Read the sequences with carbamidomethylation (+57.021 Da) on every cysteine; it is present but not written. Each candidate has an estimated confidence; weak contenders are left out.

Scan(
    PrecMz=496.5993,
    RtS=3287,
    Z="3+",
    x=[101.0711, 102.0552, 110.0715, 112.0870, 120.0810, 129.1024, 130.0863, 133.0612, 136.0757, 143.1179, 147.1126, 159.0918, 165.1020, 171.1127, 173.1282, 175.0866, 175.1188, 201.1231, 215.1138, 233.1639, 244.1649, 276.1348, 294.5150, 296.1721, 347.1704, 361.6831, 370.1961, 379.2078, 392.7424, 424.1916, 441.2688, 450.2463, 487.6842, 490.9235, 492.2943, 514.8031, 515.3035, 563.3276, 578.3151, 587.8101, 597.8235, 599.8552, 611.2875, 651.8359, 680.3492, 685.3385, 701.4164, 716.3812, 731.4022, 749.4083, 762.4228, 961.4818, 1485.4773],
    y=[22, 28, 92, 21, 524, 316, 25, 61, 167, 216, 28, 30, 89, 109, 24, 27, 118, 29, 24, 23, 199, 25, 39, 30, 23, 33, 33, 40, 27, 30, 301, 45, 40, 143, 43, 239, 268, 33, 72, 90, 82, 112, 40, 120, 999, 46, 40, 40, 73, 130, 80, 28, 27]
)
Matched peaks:
* 175.1188 = y1
* 379.2078 = y3
* 492.2943 = y4
* 563.3276 = y5
* 749.4083 = y6
* 961.4818 = y8
* 587.8101 = y10(2+)
* 651.8359 = y11(2+)
* 680.3492 = y12(2+)
* 370.1961 = b7(2+)
* 215.1138 = y2-NH3
* 296.1721 = b3-H2O
* 361.6831 = b7-NH3(2+)
* 490.9235 = precursor-NH3(3+)
* 101.0711 = immonium Q
* 112.0870 = immonium R-NH3
* 120.0810 = immonium F
* 159.0918 = immonium W
Shortlist:
#1 KGQGRPDWAIFGR [99%]
Formula: C67H102N22O17 | Calculated monoisotopic mass: 1486.7793 Da | Error: -2.2 ppm | Share of listed intensity explained: 44% | Bonds covered: 9 of 12 | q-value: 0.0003 | Observed mass: 1486.776 Da | Residues whose order the peaks leave open: G4-R5, P6-D7, F11-G12

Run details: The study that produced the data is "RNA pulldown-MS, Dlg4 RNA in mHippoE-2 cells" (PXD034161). Sample species: Mus musculus. Recorded for this sample: strain: mHippoE-2; material: hippocampal cell line lysate; extract: RNA pulldown, streptavidin-agarose, biotin elution. For digestion, trypsin was used. Measurements were performed with Q Exactive HF as the instrument.